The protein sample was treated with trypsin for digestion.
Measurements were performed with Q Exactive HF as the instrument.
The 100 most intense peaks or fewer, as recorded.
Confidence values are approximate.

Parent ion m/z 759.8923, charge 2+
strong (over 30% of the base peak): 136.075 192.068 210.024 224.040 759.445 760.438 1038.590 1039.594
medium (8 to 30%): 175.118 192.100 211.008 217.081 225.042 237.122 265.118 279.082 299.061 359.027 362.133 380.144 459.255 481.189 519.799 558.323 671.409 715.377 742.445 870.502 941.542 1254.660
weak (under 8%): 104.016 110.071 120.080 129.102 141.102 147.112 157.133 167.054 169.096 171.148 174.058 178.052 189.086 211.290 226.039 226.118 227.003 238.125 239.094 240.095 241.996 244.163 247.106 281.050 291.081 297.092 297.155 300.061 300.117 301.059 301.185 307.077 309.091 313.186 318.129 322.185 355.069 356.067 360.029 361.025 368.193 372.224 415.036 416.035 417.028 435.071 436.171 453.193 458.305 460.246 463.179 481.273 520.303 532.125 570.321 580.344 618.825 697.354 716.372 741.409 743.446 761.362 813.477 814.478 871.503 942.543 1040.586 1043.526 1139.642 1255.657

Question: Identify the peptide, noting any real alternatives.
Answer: YTDTPAGAALVSAGPK
Probability: 0.99
Alternatives: none

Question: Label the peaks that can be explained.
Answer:
129.102	y1-H2O
136.075	imm(Y)
147.112	y1
226.118	PAG internal
237.122	a2
238.125	a2 iso1
244.163	y2
247.106	b2-H2O
265.118	b2
297.155	PAGA internal
300.117	TDT-H2O internal
301.185	y3
313.186	GAAL internal
318.129	TDT internal
362.133	b3-H2O
368.193	PAGAA internal
372.224	y4
380.144	b3
453.193	a4
459.255	y5
463.179	b4-H2O
481.189	b4
481.273	PAGAAL internal
519.799	y12(2+)
520.303	y12(2+) iso1
558.323	y6
570.321	y13(2+)
618.825	y14-H2O(2+)
671.409	y7
742.445	y8
743.446	y8 iso1
813.477	y9
814.478	y9 iso1
870.502	y10
871.503	y10 iso1
941.542	y11
942.543	y11 iso1
1038.590	y12
1039.594	y12 iso1
1139.642	y13
1254.660	y14
1255.657	y14 iso1

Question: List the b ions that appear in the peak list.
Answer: b2, b3 and b4.

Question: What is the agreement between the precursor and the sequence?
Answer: The calculated value is m/z 759.8936, and the resulting error is -1.7 ppm.

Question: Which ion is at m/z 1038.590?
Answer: At m/z 1038.590 the ion is y12, which denotes the last 12 residues (PAGAALVSAGPK), charge 1+.

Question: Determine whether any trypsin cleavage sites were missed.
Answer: It has none.